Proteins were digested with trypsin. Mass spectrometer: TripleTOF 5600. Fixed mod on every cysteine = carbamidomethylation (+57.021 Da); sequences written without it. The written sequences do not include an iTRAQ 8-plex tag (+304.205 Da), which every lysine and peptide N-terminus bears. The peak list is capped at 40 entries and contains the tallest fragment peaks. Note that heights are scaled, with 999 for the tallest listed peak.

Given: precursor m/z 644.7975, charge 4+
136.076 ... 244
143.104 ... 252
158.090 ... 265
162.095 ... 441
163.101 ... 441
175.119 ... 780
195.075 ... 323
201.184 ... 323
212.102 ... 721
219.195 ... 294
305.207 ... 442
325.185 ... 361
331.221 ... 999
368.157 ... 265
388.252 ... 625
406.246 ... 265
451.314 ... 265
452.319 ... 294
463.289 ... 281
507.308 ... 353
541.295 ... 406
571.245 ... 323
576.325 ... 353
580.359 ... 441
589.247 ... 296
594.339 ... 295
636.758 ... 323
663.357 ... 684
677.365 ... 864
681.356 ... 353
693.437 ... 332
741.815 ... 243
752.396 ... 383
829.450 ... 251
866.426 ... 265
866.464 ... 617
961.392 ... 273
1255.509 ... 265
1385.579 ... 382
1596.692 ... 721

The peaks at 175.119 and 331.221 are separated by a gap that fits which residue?
Observed difference: 156.102. Matching residue: arginine (R). Residue mass: 156.101.

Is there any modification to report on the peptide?
No, none to report.

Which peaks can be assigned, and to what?
- y2, 331.22
- y1, 175.12
- int(NP), 212.10
- y12, 1596.69
- b4-H2O, 663.36
- b6, 866.46
- b5, 752.40
- y10, 1385.58
- int(PNL), 325.19
- b2, 507.31
- b3-H2O, 576.33
- y8++, 571.25
- y9++, 636.76
- y4-NH3, 589.25
- b3, 594.34
- y7-NH3, 961.39
- y1-NH3, 158.09
- y5++, 368.16
- Y immonium, 136.08
- y11-NH3++, 741.82

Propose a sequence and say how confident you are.
#1 TTSSANNPNLMYQDECDRR	confident

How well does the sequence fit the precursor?
The error is -3.5 ppm relative to the theoretical m/z of 644.7997.